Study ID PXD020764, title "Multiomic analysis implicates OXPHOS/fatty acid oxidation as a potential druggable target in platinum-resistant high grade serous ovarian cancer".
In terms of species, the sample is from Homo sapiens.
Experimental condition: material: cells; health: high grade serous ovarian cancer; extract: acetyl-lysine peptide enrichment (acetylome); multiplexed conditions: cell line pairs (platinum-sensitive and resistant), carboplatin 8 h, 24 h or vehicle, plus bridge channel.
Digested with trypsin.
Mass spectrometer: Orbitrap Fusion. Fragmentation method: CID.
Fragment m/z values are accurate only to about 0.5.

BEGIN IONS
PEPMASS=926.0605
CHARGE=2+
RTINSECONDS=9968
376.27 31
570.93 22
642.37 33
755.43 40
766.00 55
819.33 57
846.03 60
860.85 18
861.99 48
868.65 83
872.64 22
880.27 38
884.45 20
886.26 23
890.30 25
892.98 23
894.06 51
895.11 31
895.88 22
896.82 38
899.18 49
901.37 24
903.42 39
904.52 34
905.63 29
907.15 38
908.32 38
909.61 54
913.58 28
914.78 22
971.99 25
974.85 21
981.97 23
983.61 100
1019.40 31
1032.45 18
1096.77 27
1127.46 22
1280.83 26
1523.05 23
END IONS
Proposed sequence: [TMT6plex]-VLEALLPLK[Acetyl]GLEER
Match probability: 90%
Next best: none
PTMs: a TMT 6/10/11-plex tag on the N-terminus and acetylation on K9
Elemental formula: C82[13C]4H148N19[15N]O24
Monoisotopic mass: 1850.1080 Da
Explained intensity: 25%
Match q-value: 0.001
Protein: Fatty acid synthase (FASN, P49327)
Protein's organism: Homo sapiens
Measured neutral mass: 1850.106 Da
Peaks accounted for:
  642.37 b4
  755.43 b5
  868.65 b6
  886.26 y7
  983.61 y8
  1096.77 y9
  1280.83 y11
  1523.05 y13